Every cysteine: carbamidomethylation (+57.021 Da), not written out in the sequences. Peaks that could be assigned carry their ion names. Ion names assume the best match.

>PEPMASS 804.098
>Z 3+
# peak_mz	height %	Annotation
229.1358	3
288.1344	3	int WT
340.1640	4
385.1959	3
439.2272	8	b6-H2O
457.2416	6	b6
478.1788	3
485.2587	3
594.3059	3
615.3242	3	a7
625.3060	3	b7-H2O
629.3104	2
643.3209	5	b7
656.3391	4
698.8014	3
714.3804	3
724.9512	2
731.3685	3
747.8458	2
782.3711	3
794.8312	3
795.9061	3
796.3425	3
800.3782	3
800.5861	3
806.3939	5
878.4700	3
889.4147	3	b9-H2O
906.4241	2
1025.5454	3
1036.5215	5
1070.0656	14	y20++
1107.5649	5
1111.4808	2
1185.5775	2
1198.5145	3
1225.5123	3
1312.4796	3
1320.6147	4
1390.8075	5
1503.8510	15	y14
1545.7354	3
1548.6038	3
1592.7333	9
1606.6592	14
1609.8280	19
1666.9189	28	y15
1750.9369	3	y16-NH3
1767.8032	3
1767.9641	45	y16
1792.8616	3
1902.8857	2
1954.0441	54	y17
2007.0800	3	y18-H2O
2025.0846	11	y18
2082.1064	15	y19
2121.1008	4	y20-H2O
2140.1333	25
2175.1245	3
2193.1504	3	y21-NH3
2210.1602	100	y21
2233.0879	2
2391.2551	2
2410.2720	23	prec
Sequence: TVAGGAWTYNTTSAVTVKSAIRR [90%]
PTMs: none
Elemental formula: C105H172N32O33
Explained intensity: 65%
Backbone bonds with an ion: 8 of 22
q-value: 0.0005
From protein: Large ribosomal subunit protein eL43 (Rpl37a, P61514)
Location: 63-85
Species: Mus musculus
Observed mass: 2409.272 Da
Residues the ladder does not order: T1-V2, N10-R23

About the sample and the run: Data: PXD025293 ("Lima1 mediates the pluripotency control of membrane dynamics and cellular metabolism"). Species sampled: Mus musculus. Proximity-biotinylated lysates (1 mg) digested with LysC/trypsin; biotinylated peptides enriched with anti-biotin antibody beads; C18 Stage tips; nanoElute C18 90 min gradient; timsTOF Pro positive mode PASEF. Sample conditions: treatment: proximity-dependent biotinylation of Lima1 interactors; extract: anti-biotin antibody enrichment of biotinylated peptides. The peptides come from proteins digested with trypsin. The data come from timsTOF Pro. Fragments with a clear isotope pattern were recalculated as singly charged ions.